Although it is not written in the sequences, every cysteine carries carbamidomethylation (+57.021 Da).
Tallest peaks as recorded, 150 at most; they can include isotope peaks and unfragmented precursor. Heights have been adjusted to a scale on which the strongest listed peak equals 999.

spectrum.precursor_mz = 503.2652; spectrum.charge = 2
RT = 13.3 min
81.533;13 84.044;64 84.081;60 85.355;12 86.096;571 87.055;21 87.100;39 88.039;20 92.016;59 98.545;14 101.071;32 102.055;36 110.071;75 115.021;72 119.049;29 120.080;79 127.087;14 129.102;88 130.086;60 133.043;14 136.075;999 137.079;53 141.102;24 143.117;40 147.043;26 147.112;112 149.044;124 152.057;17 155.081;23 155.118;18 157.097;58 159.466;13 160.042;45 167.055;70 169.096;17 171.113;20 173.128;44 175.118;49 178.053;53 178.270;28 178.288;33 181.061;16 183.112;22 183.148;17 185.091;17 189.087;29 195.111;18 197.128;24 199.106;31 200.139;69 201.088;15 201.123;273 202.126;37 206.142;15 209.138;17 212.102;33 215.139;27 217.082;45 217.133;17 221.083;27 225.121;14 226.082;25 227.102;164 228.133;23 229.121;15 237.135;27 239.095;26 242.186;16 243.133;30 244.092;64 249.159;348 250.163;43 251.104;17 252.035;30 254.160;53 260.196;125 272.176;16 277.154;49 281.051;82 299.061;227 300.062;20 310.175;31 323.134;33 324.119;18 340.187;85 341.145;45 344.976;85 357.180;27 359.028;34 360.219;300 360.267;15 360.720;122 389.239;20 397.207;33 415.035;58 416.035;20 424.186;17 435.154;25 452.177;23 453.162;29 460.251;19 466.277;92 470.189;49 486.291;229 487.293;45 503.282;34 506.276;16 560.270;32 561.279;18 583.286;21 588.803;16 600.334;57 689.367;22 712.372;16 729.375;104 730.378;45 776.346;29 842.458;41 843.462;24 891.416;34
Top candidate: YLENPEIK
Conf.: confident, 98%
Chemical formula: C46H72N10O15
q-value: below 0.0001
Residues whose order the peaks leave open: none
Peak labels: y1 (147.112), y2 (260.196), y3 (389.239), y4 (486.291), y5 (600.334), y6 (729.375), y7 (842.458), b2 (277.154), y1-H2O (129.102), y1-NH3 (130.086), y2-H2O (242.186), a2 (249.159), int. PE-CO (199.106), int. NP (212.102), int. LE-CO (215.139), int. LE-H2O (225.121), int. EN-H2O (226.082), int. PE (227.102), int. LE (243.133), int. EN (244.092), int. ENP-H2O (323.134), int. PEI (340.187), int. ENP (341.145), int. ENPE (470.189), imm E-H2O (84.044), imm K-NH3 (84.081), imm L/I (86.096), imm N (87.055), imm E (102.055), imm Y (136.075), imm L/I isotope (87.100), imm Y isotope (137.079), a2 isotope (250.163), y4 isotope (487.293), y6 isotope (730.378), y7 isotope (843.462)

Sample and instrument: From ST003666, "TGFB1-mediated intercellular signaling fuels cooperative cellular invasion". In terms of species, the sample is from Homo sapiens. The sample: material: conditioned medium; strain: leader subpopulation. Enzyme: trypsin. Spectra were acquired by HCD fragmentation; the instrument was Thermo Orbitrap Fusion Lumos Tribrid.